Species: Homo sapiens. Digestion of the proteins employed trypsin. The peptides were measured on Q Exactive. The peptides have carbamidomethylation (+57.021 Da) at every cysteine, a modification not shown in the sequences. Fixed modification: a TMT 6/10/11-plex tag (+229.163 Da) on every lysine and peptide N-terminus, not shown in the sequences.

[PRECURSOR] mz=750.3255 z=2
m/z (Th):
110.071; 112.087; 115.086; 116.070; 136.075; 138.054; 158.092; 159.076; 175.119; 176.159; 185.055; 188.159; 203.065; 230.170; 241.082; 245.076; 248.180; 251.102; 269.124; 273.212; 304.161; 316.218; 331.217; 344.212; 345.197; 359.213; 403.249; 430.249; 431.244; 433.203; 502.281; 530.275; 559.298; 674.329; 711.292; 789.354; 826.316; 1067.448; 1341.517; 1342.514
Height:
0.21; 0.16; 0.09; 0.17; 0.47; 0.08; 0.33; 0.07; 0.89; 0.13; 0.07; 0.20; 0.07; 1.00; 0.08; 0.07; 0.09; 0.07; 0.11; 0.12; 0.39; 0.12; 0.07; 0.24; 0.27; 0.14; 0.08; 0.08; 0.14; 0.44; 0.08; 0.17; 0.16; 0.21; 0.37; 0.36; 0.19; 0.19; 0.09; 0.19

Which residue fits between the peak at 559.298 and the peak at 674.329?
Difference 115.031, in line with aspartate (D) (residue mass 115.027).

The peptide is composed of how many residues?
The peptide is 10 residues long.

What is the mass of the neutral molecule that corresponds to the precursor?
Taking the proton mass 1.00728 off the m/z and then multiplying by 2 gives 1498.636 Da.

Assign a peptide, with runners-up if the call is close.
NSQDDYDEER (0.99)

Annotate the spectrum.
112.087 is immonium R-NH3 | 136.075 is immonium Y | 158.092 is y(1)-NH3 | 175.119 is y(1) | 230.170 is tag ion | 245.076 is int. DE | 304.161 is y(2) | 316.218 is a(1) | 344.212 is b(1) | 403.249 is a(2) | 431.244 is b(2) | 433.203 is y(3) | 559.298 is b(3) | 674.329 is b(4) | 711.292 is y(5) | 789.354 is b(5) | 826.316 is y(6) | 1067.448 is b(7)

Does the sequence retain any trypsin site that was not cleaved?
No missed sites.

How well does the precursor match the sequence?
m/z calculated: 750.3260. Resulting error: -0.7 ppm.

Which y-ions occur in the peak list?
y1, y2, y3, y5 and y6.

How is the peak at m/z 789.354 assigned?
m/z 789.354, ion b(5), the first 5 residues (NSQDD), charge 1+.